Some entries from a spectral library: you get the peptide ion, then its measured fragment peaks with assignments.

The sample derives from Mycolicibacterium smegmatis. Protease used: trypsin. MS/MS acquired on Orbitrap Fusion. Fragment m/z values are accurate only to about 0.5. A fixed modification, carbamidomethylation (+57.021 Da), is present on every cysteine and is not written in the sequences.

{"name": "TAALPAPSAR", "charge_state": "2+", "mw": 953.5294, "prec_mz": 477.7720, "moz": [129.12, 136.08, 141.12, 145.04, 149.03, 157.12, 169.08, 173.07, 175.13, 183.09, 185.15, 186.12, 199.11, 215.50, 221.11, 223.10, 226.07, 235.17, 239.11, 244.14, 245.02, 282.06, 296.16, 297.10, 299.68, 413.21, 430.25, 501.31, 581.33, 598.36, 599.38, 631.32, 690.35, 691.34, 711.48, 733.48, 734.34, 782.42, 783.51, 816.57], "height": [9, 18, 5, 16, 4, 6, 6, 47, 12, 7, 3, 6, 7, 5, 6, 4, 8, 7, 3, 54, 4, 3, 4, 4, 13, 9, 16, 6, 3, 100, 22, 6, 5, 9, 7, 5, 3, 12, 4, 5], "label": ["", "", "", "a2", "", "y1-18", "", "b2", "y1", "", "", "", "", "", "", "", "b3-18", "", "", "b3", "", "", "", "", "y6^2", "y4-17", "y4", "y5", "y6-17", "y6", "y6 13C", "", "", "b8-18", "y7", "", "", "y8", "y8 13C", ""]}
Reliability: 0.99

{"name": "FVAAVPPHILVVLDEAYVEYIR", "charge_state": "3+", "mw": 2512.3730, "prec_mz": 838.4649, "moz": [120.21, 136.10, 175.19, 185.19, 219.05, 235.08, 242.12, 247.14, 251.16, 318.16, 361.19, 389.20, 397.13, 417.29, 432.26, 445.29, 451.27, 558.35, 580.35, 657.44, 658.42, 679.42, 680.40, 756.47, 842.48, 843.44, 913.54, 914.62, 984.59, 994.46, 1013.84, 1014.58, 1042.52, 1043.47, 1050.55, 1157.59, 1158.56, 1270.65, 1271.60, 1370.74], "height": [27, 13, 22, 22, 100, 16, 21, 48, 11, 31, 18, 35, 17, 14, 13, 15, 17, 24, 17, 25, 12, 19, 12, 22, 33, 18, 18, 14, 14, 22, 83, 37, 26, 16, 13, 29, 25, 23, 12, 13], "label": ["immonium F", "immonium Y", "y1", "", "a2", "", "", "b2", "", "b3", "", "b4", "", "", "", "", "y3", "", "y4", "", "", "y5", "", "y20^3", "y6", "y6 13C", "y7", "", "", "", "y17^2", "", "y8", "y8 13C", "", "y9", "y9 13C", "y10", "y10 13C", ""]}
Reliability: 0.99

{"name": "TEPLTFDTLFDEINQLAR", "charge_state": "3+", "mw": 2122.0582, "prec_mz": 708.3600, "moz": [120.26, 129.13, 159.00, 175.13, 183.09, 185.17, 200.12, 203.09, 217.19, 231.10, 233.13, 246.12, 261.16, 280.23, 286.15, 328.13, 339.19, 363.14, 367.06, 374.19, 441.20, 459.23, 529.09, 545.47, 600.50, 601.29, 642.58, 657.39, 658.46, 714.37, 724.54, 770.45, 843.32, 860.36, 867.68, 876.13, 958.50, 1030.65, 1031.60, 1105.69], "height": [22, 85, 58, 37, 38, 26, 25, 33, 27, 21, 29, 21, 39, 21, 22, 29, 57, 20, 21, 30, 20, 29, 21, 21, 22, 47, 28, 36, 55, 39, 24, 33, 36, 21, 30, 23, 59, 21, 100, 33], "label": ["", "", "", "y1", "", "", "", "a2", "", "b2", "", "y2", "", "", "", "b3", "", "", "", "", "b4", "", "", "", "", "y5", "", "", "", "y6", "", "", "y7", "", "", "", "y8", "", "", "y9"]}
Reliability: 0.99

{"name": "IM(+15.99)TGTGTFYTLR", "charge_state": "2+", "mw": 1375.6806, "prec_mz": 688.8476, "moz": [129.14, 130.18, 136.12, 159.02, 169.07, 173.20, 175.15, 180.15, 187.10, 193.14, 195.12, 201.14, 229.15, 261.19, 272.19, 299.15, 300.17, 324.17, 342.22, 389.27, 457.34, 552.33, 647.64, 656.93, 663.32, 679.86, 699.45, 700.44, 800.46, 857.46, 930.53, 958.62, 978.50, 1015.56, 1035.58, 1116.64, 1117.59, 1182.63, 1239.66, 1240.52], "height": [16, 22, 20, 10, 13, 12, 34, 100, 11, 15, 44, 21, 20, 25, 15, 10, 19, 18, 13, 13, 17, 14, 11, 13, 13, 12, 16, 16, 14, 25, 14, 19, 18, 32, 29, 94, 32, 20, 24, 11], "label": ["", "", "immonium Y", "", "", "", "y1", "", "", "", "", "", "", "b2", "", "", "", "", "", "y3", "", "y4", "", "", "", "p-18^2", "y5", "", "y6", "y7", "", "y8", "", "y9", "", "y10", "y10 13C", "", "", ""]}
Reliability: 0.99

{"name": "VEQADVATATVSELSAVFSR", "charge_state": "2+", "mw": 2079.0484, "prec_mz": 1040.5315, "moz": [129.15, 159.12, 175.12, 183.18, 187.14, 199.19, 200.15, 201.19, 229.16, 240.12, 258.16, 286.20, 288.24, 298.19, 315.14, 357.18, 397.29, 409.19, 426.23, 428.34, 468.23, 497.27, 525.24, 543.32, 614.36, 666.40, 779.56, 908.51, 995.57, 996.49, 1094.67, 1195.71, 1196.66, 1266.74, 1267.77, 1362.79, 1363.70, 1367.74, 1368.76, 1438.79], "height": [26, 28, 51, 26, 33, 28, 37, 39, 57, 39, 36, 44, 31, 27, 51, 90, 33, 49, 49, 28, 34, 27, 28, 59, 29, 35, 44, 31, 100, 27, 56, 93, 43, 68, 27, 32, 31, 84, 27, 56], "label": ["", "", "y1", "", "", "", "", "a2", "b2", "", "", "", "", "", "", "b3", "", "y3", "", "b4", "", "", "b5-18", "b5", "a6", "y6", "y7", "y8", "y9", "y9 13C", "y10", "y11", "y11 13C", "y12", "y12 13C", "", "", "y13", "y13 13C", "y14"]}
Reliability: 0.99

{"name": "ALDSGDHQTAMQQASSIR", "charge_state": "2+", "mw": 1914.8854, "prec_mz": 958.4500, "moz": [157.10, 175.06, 185.07, 300.21, 375.22, 462.35, 533.28, 617.36, 661.37, 668.37, 669.35, 670.18, 679.54, 696.29, 697.36, 713.36, 728.15, 736.97, 757.00, 789.48, 790.44, 800.52, 809.08, 809.92, 824.46, 867.16, 920.48, 921.52, 940.75, 949.74, 950.47, 960.47, 991.50, 992.58, 1092.60, 1093.56, 1094.61, 1203.64, 1220.63, 1221.65], "height": [36, 57, 20, 27, 44, 36, 41, 60, 47, 29, 26, 20, 68, 41, 32, 33, 25, 21, 26, 48, 19, 32, 66, 20, 29, 32, 37, 24, 27, 88, 45, 28, 59, 35, 100, 74, 18, 19, 92, 62], "label": ["a2", "y1", "b2", "b3", "y3", "y4", "y5", "", "y6", "a7", "", "", "y12^2", "b7", "", "", "", "y13^2", "", "y7", "y7 13C", "", "y15^2", "", "b8", "", "y8", "y8 13C", "", "p-18^2", "", "", "y9", "y9 13C", "y10", "y10 13C", "", "y11-17", "y11", "y11 13C"]}
Reliability: 0.99